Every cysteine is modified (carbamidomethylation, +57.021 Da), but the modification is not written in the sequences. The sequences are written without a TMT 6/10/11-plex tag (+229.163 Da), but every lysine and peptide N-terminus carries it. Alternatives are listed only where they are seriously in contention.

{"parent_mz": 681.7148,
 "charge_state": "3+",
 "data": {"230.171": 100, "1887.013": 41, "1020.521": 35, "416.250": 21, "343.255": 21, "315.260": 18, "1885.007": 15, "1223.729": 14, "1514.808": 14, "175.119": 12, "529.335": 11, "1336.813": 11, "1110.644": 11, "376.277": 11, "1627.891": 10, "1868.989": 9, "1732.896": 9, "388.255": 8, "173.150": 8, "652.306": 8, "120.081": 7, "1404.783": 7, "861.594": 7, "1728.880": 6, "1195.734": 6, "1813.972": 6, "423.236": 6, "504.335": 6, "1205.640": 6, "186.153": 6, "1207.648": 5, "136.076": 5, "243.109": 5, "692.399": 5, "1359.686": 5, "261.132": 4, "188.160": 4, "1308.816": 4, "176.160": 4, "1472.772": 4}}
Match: WIYSCNEKQK
ID confidence: 99%
Mods: only the fixed ones
Calculated monoisotopic mass: 2042.1228 Da
Precursor mass error: -0.1 ppm
Cleavages seen: 6 of 9
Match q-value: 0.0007
Neutral mass: 2042.123 Da
Assignments: 136.076: immonium Y, 230.171: cleaved tag, 376.277: y1, 388.255: a1, 416.250: b1, 504.335: y2, 529.335: b2, 692.399: b3, 861.594: y3, 1514.808: y8, 1627.891: y9

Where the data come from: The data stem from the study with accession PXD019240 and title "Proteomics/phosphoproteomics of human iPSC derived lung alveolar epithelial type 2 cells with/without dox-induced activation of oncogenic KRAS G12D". The sample was sourced from Homo sapiens. Conditions of this sample: strain: iPSC line with NKX2-1 GFP and SFTPC tdTomato reporters; material: iPSC-derived alveolar epithelial type 2 cells; genotype: doxycycline-inducible KRAS G12D in AAVS1; extract: whole proteome; tmt mix: doxycycline vs vehicle. The protease here was trypsin. The peptides were measured on Q Exactive HF-X. Note that fragments of known charge are reported as if singly charged.